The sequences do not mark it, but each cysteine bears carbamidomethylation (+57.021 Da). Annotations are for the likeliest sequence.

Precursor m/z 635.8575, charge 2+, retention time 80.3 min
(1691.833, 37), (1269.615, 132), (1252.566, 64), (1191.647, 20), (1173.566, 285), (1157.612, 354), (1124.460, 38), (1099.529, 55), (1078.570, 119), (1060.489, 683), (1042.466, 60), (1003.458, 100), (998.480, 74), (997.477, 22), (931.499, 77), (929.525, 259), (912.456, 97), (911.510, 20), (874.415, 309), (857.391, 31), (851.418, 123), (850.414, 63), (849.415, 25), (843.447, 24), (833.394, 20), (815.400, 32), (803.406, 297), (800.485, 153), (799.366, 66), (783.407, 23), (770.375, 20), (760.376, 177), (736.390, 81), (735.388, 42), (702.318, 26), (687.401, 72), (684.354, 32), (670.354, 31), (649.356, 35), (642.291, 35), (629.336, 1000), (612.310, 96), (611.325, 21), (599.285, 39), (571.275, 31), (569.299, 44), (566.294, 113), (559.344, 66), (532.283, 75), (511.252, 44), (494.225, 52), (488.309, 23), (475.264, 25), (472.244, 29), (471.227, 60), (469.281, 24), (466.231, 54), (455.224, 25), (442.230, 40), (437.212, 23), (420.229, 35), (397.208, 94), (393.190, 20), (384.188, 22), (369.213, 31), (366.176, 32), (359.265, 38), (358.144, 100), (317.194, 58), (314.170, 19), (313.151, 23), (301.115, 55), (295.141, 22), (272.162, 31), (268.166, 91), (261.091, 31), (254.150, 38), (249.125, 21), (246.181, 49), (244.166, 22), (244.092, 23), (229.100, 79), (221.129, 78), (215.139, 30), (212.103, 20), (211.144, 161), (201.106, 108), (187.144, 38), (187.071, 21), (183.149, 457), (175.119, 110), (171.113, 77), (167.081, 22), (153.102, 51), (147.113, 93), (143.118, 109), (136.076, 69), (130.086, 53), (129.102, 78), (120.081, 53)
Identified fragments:
183.149	a2+
1157.612	y10+
929.525	y8+
211.144	b2+
800.485	y7+
358.144	internal PME
912.456	b8+
147.113	y1+
129.102	y1-H2O+
687.401	y6+
559.344	y5+
471.227	b4+
130.086	y1-NH3+
246.181	y2+
442.230	internal ELQA
599.285	internal PMELQ
359.265	y3+
783.407	b7+
488.309	y4+
911.510	y8-H2O+
314.170	internal AEL
Possible identities:
#1 LPMELQAELVK (almost certain)
Matched intensity: 26%
Bond coverage: 10 of 10
Precursor neutral mass: 1269.700 Da

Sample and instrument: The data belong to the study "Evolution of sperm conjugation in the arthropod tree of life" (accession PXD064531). Sample conditions: organism: Cuerna striata; material: spermatostyles (pooled from several males); extract: SDS-PAGE gel slice, in-gel tryptic digest; fraction: gel slice 2. The sample was digested using trypsin. Data were collected on Orbitrap Fusion Lumos.